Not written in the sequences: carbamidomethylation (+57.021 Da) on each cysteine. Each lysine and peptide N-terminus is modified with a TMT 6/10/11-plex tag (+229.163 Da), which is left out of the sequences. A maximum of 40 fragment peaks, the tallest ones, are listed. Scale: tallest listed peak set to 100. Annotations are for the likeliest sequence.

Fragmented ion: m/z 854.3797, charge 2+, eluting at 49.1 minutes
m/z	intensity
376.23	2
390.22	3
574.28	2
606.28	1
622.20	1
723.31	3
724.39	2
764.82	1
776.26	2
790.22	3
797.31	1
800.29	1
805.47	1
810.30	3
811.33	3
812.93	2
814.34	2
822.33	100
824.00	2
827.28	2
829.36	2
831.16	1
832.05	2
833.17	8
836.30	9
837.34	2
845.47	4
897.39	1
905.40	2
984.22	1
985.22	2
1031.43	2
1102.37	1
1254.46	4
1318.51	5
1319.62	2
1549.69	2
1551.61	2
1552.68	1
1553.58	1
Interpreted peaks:
- y11, 1318.51
- b1, 390.22
- y6-NH3, 814.34
- p-H2O^2, 845.47
- y11 iso1, 1319.62
Suggested sequence: CPAM(+15.99)ATYCMTTR [probable, 90%]
Mods: oxidation on M4; Molecular formula: C66[13C]4H115N18[15N]O22S4; Error: -0.2 ppm; Share of listed intensity explained: 8%; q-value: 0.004; Source protein: Ly-6/neurotoxin-like protein 1 (Lynx1, P0DP60); Protein positions: 39-50

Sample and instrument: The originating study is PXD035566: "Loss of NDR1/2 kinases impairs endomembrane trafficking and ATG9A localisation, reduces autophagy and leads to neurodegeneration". The sample derives from Mus musculus. Recorded for this sample: strain: C57BL/6J background; material: hippocampus; time: postnatal day 20; extract: total proteome (phospho-enrichment flow-through), high-pH reversed-phase fraction; tmt mix: 5 control and 5 Ndr1/2 double knockout hippocampi; fraction: high-pH fraction 4. The digesting enzyme was trypsin. These are CID spectra acquired on Orbitrap Eclipse. The fragment scans are low resolution (about ±0.5 m/z).